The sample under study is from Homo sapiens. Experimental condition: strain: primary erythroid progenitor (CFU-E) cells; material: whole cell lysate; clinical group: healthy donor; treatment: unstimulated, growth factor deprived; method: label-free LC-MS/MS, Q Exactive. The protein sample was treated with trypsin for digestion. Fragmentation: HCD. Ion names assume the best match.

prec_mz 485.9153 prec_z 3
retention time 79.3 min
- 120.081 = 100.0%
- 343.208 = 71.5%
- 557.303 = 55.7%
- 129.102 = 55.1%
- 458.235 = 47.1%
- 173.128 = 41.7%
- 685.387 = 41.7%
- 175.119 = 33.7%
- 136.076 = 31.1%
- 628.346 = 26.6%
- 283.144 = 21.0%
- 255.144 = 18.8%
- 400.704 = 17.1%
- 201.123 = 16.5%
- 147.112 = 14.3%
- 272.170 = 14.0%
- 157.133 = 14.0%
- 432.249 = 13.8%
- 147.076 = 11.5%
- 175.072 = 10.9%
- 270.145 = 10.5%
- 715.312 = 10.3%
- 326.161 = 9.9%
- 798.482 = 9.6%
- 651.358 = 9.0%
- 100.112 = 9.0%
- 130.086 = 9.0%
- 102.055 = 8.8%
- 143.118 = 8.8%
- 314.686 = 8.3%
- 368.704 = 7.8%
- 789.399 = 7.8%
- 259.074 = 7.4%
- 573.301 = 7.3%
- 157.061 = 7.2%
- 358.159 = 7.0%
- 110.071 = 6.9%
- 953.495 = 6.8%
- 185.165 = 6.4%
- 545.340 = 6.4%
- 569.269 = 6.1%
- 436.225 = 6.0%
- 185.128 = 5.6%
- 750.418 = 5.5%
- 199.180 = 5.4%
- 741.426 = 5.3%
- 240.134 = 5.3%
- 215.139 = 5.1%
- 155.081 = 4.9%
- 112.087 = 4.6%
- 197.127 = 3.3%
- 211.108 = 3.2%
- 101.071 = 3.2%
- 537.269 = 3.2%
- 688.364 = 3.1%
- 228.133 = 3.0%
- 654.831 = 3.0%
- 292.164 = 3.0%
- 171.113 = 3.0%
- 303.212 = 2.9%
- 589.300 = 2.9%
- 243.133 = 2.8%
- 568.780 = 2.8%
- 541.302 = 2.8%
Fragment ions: imm E = 102.055, imm R-NH3 = 112.087, imm F = 120.081, imm Y = 136.076, int AV-CO = 143.118, int LA-CO = 157.133, int AV = 171.113, y1 = 175.119, int LA = 185.128, y2-NH3 = 255.144, y2 = 272.170, a2 = 283.144, int YK = 292.164, y3 = 343.208, b5++ = 358.159, y8-NH3++ = 436.225, y4 = 458.235, y10-CH4SO++ = 541.302, y5 = 557.303, y10++ = 573.301, y6 = 628.346, y11++ = 654.831, b5 = 715.312, y7 = 741.426
First choice: FYKEM(+15.99)LAVDAPR, firm, 99%
Modified residues: oxidation on M5; Calculated mass: 1454.7228 Da; Precursor error: +0.9 ppm; Bonds covered: 9 of 11; From protein: Insulin-degrading enzyme (IDE, P14735); Location: 939-950; Organism: Homo sapiens; Measured neutral mass: 1454.724 Da